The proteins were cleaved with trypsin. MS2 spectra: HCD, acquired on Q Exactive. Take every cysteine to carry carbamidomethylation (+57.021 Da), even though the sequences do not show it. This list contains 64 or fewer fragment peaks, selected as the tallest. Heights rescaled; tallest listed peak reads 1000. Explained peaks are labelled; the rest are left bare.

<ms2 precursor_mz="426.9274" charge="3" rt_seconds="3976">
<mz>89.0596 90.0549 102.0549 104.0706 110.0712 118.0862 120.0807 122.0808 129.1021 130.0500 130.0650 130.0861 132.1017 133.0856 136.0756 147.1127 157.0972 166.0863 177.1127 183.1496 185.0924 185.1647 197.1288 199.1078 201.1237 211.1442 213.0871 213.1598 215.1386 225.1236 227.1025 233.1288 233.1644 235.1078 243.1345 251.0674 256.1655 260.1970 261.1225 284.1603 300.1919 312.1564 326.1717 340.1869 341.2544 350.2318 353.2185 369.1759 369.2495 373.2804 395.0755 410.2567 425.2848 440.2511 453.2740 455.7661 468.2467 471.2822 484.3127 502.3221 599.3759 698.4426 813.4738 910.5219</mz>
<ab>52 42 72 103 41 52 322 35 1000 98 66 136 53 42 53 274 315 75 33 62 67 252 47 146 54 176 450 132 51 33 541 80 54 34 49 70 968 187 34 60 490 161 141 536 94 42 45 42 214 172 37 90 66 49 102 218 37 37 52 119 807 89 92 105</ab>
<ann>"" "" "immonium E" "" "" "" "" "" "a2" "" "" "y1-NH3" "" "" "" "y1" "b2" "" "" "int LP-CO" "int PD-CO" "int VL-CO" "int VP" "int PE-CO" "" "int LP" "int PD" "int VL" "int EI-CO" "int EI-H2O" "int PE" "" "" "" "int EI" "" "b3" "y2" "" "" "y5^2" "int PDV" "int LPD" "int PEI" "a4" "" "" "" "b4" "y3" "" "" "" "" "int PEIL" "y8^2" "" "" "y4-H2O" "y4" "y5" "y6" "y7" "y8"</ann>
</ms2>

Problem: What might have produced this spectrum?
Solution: GVVLPDVPEILK (confidence 99%)